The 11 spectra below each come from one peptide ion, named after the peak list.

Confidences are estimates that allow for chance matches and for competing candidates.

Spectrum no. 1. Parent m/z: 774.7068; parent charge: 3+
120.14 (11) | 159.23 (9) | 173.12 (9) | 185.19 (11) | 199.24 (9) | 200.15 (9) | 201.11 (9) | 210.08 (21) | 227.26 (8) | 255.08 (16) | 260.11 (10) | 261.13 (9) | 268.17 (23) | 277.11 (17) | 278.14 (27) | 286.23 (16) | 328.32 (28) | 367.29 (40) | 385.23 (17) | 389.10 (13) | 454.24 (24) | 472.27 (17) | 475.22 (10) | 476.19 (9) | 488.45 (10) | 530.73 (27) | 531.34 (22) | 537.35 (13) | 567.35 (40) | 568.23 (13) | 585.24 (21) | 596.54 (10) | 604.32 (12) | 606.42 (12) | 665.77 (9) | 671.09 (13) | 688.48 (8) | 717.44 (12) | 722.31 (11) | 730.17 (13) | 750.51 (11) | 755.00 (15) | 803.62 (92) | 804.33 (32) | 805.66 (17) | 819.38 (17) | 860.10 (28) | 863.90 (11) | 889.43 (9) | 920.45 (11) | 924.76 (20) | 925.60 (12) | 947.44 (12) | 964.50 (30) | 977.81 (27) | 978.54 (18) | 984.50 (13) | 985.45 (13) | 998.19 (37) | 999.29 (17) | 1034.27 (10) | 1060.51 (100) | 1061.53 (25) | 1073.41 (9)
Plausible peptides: {"C[+125.0477]VFELPAENDKPHDVEINK": "good"}
From protein: Vesicle-associated membrane protein-associated protein B/C (VAPB, O95292)
Measured neutral mass: 2321.099 Da
Identified fragments: 120.14 = imm. F, 201.11 = a1, 328.32 = b2, 475.22 = b3, 604.32 = b4, 717.44 = y6 or b5, 755.00 = y13++, 803.62 = y14++ or b13++, 860.10 = y15++, 924.76 = y16++, 998.19 = y17++

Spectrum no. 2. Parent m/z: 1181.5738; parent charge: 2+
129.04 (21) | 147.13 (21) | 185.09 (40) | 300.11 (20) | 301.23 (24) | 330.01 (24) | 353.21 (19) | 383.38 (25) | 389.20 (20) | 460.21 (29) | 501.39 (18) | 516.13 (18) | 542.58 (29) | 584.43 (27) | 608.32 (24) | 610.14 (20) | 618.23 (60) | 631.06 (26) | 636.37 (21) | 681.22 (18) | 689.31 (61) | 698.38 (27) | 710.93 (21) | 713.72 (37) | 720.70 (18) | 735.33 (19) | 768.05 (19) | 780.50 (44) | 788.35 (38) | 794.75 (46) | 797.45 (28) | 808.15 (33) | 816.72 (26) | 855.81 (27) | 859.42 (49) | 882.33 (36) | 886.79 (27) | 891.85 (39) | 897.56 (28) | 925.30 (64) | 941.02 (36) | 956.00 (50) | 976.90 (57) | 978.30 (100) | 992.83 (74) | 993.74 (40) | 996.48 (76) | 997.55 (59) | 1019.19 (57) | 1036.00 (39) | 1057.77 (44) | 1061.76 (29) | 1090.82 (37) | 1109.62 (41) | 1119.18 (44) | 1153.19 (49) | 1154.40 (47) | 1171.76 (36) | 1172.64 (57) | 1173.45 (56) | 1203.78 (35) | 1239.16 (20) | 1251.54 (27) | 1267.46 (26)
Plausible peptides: {"[-17.0265]-QTIGNSC[+125.0477]GTIGLIHAVANNQDK": "good"}
From protein: Ubiquitin carboxyl-terminal hydrolase isozyme L1 (UCHL1, P09936)
Measured neutral mass: 2361.133 Da
Identified fragments: 129.04 = y1-H2O, 147.13 = y1, 185.09 = a2, 383.38 = b4, 584.43 = b6, 618.23 = y5, 689.31 = y6, 788.35 = y7, 859.42 = y8, 996.48 = y9, 997.55 = y9 M+1, 1019.19 = y19++, 1109.62 = y10, 1172.64 = p-H2O++

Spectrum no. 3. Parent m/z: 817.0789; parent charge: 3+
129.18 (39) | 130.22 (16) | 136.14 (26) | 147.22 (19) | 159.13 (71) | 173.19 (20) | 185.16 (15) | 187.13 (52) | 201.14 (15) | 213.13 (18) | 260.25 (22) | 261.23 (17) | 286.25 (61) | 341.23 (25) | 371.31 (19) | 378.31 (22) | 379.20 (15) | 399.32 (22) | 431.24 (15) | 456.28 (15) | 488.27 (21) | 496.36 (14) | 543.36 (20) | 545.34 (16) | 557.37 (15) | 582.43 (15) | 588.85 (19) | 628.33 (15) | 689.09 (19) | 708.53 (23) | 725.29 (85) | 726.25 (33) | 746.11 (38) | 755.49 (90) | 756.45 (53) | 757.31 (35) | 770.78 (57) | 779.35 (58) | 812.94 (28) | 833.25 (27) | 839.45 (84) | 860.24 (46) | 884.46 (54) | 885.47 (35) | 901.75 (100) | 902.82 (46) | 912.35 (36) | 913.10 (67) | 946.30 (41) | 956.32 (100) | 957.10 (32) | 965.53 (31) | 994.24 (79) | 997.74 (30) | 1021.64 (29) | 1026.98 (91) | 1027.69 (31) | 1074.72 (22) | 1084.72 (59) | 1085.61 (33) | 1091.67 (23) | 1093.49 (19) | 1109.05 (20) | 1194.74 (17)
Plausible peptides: {"DKVLTAEELNAAQTSVAYGC[+125.0477]IK": "good"}
From protein: Arginine--tRNA ligase, cytoplasmic (RARS1, P54136)
Measured neutral mass: 2448.215 Da
Identified fragments: 129.18 = y1-H2O, 136.14 = imm. Y, 147.22 = y1, 260.25 = y2, 456.28 = b4, 488.27 = y3, 545.34 = y4, 557.37 = b5, 628.33 = b6 or b12++, 708.53 = y5, 779.35 = y6, 965.53 = y8, 997.74 = y18++, 1194.74 = y10

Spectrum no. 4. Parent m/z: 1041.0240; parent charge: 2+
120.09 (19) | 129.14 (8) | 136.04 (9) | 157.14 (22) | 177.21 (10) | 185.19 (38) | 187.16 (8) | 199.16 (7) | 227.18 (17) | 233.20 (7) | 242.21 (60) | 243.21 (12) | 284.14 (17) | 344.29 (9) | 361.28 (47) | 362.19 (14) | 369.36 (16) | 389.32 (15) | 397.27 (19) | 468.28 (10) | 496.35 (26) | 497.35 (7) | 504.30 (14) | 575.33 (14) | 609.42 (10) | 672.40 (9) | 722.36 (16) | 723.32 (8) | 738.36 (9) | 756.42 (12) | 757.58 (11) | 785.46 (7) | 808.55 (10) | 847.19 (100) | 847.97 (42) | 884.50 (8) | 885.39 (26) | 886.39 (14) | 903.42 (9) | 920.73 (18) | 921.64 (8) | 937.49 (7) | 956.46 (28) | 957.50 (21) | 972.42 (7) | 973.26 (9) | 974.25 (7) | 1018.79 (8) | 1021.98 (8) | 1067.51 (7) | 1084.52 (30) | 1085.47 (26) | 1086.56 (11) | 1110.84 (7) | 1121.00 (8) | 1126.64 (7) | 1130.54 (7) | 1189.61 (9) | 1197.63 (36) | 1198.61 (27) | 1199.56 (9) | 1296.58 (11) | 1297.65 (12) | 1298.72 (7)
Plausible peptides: {"ALGFPEGLVIQAYFAC[+125.0477]EK": "good"}
From protein: UV excision repair protein RAD23 homolog B (RAD23B, P54727)
Measured neutral mass: 2080.033 Da
Identified fragments: 120.09 = imm. F, 129.14 = y1-H2O, 136.04 = imm. Y, 157.14 = a2, 185.19 = b2, 242.21 = b3, 361.28 = a4, 389.32 = b4, 468.28 = b5-H2O, 504.30 = y3, 575.33 = y4, 672.40 = b7, 722.36 = y5, 723.32 = y5 M+1, 785.46 = b8, 847.19 = y14++, 884.50 = b9, 885.39 = y6, 886.39 = y6 M+1, 920.73 = y15++, 956.46 = y7, 957.50 = y7 M+1, 1067.51 = y8-NH3, 1084.52 = y8, 1085.47 = y8 M+1, 1197.63 = y9, 1198.61 = y9 M+1, 1296.58 = y10

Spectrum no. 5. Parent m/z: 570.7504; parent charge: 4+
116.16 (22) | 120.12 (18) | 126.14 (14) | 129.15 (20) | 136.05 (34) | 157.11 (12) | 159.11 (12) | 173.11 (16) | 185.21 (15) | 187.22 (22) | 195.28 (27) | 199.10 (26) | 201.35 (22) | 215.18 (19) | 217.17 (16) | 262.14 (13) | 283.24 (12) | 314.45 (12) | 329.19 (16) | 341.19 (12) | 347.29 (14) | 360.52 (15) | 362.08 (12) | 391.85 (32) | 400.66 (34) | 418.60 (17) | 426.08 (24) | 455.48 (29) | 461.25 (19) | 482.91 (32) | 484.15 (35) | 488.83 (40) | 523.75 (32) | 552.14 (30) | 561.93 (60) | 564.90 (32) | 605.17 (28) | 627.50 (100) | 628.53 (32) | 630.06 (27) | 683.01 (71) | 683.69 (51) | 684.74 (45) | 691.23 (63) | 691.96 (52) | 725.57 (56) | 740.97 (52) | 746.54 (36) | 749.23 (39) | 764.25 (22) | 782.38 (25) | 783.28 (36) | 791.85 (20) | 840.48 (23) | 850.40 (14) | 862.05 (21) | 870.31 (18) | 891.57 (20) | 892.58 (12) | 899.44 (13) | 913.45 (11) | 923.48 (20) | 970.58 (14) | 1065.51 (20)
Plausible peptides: {"YGDSEFTVQSTTGHC[+125.0477]VHMR": "good"}
From protein: Heterogeneous nuclear ribonucleoprotein F (HNRNPF, P52597)
Measured neutral mass: 2278.972 Da
Identified fragments: 120.12 = imm. F, 136.05 = imm. Y, 157.11 = y1-H2O, 482.91 = y7++, 552.14 = b5, 627.50 = y10++, 691.23 = y11++, 740.97 = y12++, 782.38 = b7-H2O or y13-H2O++, 791.85 = y13++, 870.31 = b15++, 899.44 = b8, 1065.51 = y8

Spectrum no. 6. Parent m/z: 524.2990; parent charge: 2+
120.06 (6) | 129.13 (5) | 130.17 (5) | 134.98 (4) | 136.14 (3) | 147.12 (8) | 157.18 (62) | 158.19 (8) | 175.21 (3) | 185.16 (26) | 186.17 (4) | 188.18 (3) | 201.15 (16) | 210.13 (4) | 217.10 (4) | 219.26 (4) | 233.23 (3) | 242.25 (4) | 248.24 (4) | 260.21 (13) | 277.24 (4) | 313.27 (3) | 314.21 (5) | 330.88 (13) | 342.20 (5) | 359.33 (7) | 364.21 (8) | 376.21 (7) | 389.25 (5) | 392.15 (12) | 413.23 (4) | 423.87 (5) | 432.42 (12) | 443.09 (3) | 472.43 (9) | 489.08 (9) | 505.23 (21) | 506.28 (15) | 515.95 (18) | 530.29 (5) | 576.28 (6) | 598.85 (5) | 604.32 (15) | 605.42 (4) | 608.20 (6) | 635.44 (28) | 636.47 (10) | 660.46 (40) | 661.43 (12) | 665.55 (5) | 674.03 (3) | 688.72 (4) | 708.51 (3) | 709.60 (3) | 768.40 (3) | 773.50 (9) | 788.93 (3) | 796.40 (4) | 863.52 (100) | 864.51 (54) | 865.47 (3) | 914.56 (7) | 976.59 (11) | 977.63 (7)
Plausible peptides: {"ALC[+125.0477]YLVLK": "good"}
From protein: Mitochondrial import receptor subunit TOM34 (TOMM34, Q15785)
Measured neutral mass: 1046.583 Da
Identified fragments: 129.13 = y1-H2O, 147.12 = y1, 157.18 = a2, 185.16 = b2, 242.25 = y2-H2O, 260.21 = y2, 342.20 = y3-NH3, 359.33 = y3, 413.23 = b3, 432.42 = y6++, 472.43 = y4, 489.08 = y7++, 576.28 = b4, 635.44 = y5, 636.47 = y5 M+1, 863.52 = y6, 864.51 = y6 M+1, 976.59 = y7, 977.63 = y7 M+1

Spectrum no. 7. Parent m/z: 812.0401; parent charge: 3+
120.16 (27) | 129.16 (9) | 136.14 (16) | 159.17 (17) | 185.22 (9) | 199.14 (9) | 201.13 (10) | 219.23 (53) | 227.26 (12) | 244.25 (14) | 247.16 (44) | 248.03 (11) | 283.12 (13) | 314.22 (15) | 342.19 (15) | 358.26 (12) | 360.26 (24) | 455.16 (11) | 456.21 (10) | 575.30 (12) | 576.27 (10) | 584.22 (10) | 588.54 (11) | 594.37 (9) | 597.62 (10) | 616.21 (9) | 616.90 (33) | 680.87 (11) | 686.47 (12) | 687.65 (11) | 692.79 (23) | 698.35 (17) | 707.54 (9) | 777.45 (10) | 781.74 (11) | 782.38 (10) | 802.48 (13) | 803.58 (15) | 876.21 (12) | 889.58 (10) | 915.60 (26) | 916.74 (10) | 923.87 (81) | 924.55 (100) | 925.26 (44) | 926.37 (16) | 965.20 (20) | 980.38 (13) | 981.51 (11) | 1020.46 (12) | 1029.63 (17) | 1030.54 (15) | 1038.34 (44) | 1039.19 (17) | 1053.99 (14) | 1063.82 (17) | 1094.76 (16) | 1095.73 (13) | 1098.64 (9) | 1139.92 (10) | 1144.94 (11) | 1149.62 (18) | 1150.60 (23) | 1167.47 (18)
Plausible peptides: {"FVLC[+125.0477]PEC[+125.0477]ENPETDLHVNPK": "good"}
From protein: Eukaryotic translation initiation factor 5 (EIF5, P55010)
Measured neutral mass: 2433.098 Da
Identified fragments: 120.16 = imm. F, 129.16 = y1-H2O, 219.23 = a2, 227.26 = y2-NH3, 244.25 = y2, 247.16 = b2, 342.19 = b3-H2O, 358.26 = y3, 360.26 = b3, 575.30 = y10++, 584.22 = y14+++, 594.37 = y5, 707.54 = y6, 923.87 = y15++, 1038.34 = y16++, 1094.76 = y17++, 1144.94 = b18++, 1149.62 = y10

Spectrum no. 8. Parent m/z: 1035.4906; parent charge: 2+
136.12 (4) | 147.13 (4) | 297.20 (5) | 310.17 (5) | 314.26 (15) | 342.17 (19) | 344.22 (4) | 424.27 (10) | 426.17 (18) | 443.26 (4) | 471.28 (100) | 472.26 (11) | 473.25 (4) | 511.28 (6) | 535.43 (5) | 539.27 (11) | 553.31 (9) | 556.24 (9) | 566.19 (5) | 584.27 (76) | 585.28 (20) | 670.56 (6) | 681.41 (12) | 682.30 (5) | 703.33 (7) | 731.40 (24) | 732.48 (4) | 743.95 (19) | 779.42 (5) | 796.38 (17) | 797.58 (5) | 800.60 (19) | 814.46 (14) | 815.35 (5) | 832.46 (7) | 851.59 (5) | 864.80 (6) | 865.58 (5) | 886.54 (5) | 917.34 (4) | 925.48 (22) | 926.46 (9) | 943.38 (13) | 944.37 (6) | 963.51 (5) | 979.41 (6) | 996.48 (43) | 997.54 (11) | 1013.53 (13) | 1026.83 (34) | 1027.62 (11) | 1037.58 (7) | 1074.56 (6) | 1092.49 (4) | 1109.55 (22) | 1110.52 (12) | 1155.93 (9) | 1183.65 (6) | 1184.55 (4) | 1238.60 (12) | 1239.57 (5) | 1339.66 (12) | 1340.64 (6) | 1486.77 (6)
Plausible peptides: {"C[+125.0477]LELFTELAEDKENYK": "good"}
From protein: Heat shock protein HSP 90-alpha (HSP90AA1, P07900)
Measured neutral mass: 2068.967 Da
Identified fragments: 136.12 = imm. Y, 147.13 = y1, 310.17 = y2, 314.26 = a2, 342.17 = b2, 424.27 = y3, 443.26 = a3, 471.28 = b3, 472.26 = b3 M+1, 553.31 = y4, 556.24 = a4, 566.19 = b4-H2O, 584.27 = b4, 585.28 = b4 M+1, 670.56 = y11++, 681.41 = y5, 682.30 = y5 M+1, 703.33 = a5, 731.40 = b5, 732.48 = b5 M+1, 743.95 = y12++, 779.42 = y6-NH3, 796.38 = y6, 797.58 = y6 M+1, 800.60 = y13++, 814.46 = b6-H2O, 815.35 = b6-H2O M+1, 832.46 = b6, 925.48 = y7, 926.46 = y7 M+1, 943.38 = b7-H2O, 944.37 = b7-H2O M+1, 979.41 = y8-NH3, 996.48 = y8, 997.54 = y8 M+1, 1026.83 = p-H2O++, 1074.56 = b8, 1092.49 = y9-NH3, 1109.55 = y9, 1110.52 = y9 M+1, 1238.60 = y10, 1239.57 = y10 M+1, 1339.66 = y11, 1340.64 = y11 M+1, 1486.77 = y12

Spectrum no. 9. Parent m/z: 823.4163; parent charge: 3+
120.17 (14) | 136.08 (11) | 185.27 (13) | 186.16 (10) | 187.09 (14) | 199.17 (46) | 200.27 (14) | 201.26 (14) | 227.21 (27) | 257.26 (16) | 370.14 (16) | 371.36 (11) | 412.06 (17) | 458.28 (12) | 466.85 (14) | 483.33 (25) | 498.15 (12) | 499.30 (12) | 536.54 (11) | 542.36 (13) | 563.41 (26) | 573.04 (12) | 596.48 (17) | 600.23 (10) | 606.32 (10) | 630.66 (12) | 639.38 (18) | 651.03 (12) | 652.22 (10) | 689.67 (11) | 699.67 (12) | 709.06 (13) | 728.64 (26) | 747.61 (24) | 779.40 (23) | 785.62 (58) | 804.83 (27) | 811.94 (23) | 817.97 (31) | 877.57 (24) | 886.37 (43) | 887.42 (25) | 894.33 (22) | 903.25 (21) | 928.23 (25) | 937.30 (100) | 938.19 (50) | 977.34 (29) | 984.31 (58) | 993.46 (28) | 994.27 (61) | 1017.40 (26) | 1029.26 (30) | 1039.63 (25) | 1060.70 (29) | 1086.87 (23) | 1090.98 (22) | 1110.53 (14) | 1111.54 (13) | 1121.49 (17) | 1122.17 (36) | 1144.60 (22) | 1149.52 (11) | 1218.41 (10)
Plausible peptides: {"IIANALSSEPAC[+125.0477]LAEIEEDKAR": "good"}
From protein: DNA-dependent protein kinase catalytic subunit (PRKDC, P78527)
Measured neutral mass: 2467.227 Da
Identified fragments: 199.17 = a2, 227.21 = b2, 483.33 = b5, 596.48 = b6, 747.61 = y6, 785.62 = y13++, 937.30 = y16++, 993.46 = y17++, 1029.26 = y18++, 1060.70 = y9, 1121.49 = y20++

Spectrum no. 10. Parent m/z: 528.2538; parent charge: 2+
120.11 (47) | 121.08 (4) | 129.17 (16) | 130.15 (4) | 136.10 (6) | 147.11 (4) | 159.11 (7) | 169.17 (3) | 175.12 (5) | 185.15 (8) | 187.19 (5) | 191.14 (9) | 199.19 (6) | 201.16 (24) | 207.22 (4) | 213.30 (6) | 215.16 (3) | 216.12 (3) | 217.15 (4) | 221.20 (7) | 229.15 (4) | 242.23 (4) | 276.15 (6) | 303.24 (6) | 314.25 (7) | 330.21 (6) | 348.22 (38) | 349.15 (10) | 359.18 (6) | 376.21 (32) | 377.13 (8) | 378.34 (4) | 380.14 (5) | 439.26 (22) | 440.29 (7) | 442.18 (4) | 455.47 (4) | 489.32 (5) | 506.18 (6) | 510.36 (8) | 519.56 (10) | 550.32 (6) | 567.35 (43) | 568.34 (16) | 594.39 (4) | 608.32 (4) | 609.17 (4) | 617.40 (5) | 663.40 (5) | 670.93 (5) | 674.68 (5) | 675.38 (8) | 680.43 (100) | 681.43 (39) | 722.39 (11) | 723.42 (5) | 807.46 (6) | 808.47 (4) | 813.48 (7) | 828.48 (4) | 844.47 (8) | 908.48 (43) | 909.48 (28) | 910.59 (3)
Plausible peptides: {"FC[+125.0477]LQYTR": "good"}
From protein: Eukaryotic translation initiation factor 3 subunit A (EIF3A, Q14152)
Measured neutral mass: 1054.493 Da
Identified fragments: 136.10 = imm. Y, 175.12 = y1, 276.15 = y2, 348.22 = a2, 376.21 = b2, 377.13 = b2 M+1, 439.26 = y3, 440.29 = y3 M+1, 489.32 = b3, 519.56 = p-H2O++, 550.32 = y4-NH3, 567.35 = y4, 568.34 = y4 M+1, 617.40 = b4, 663.40 = y5-NH3, 680.43 = y5, 681.43 = y5 M+1, 908.48 = y6, 909.48 = y6 M+1

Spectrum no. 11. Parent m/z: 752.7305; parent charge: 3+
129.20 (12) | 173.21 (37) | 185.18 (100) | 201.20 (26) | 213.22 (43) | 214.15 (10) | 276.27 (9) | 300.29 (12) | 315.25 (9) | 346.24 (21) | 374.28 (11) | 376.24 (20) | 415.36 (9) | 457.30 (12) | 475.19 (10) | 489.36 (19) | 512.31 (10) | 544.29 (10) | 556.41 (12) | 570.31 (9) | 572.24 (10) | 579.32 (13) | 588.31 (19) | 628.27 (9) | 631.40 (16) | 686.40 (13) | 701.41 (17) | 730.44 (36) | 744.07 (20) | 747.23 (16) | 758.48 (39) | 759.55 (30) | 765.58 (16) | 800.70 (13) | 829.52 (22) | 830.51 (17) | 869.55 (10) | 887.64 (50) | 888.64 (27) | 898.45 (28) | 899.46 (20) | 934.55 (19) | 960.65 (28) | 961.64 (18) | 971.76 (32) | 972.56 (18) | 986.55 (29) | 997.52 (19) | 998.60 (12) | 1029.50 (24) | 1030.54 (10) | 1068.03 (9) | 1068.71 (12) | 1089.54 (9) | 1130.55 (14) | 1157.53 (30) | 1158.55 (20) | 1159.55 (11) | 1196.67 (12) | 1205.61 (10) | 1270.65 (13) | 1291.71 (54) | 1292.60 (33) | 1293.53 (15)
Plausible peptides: {"KLGGTIDDC[+125.0477]ELVEGLVLTQK": "good"}
From protein: T-complex protein 1 subunit delta (CCT4, P50991)
Measured neutral mass: 2255.170 Da
Identified fragments: 376.24 = y3, 457.30 = b5, 489.36 = y4, 579.32 = b10++, 588.31 = y5, 701.41 = y6, 758.48 = y7, 869.55 = y8-H2O, 887.64 = y8, 888.64 = y8 M+1, 986.55 = y9, 1157.53 = b10, 1158.55 = b10 M+1, 1270.65 = b11

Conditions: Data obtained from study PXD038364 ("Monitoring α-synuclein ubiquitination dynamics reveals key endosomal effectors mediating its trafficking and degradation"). The sample was prepared from Homo sapiens. enzyme=trypsin. Expect fragment mass errors of up to 0.5 m/z.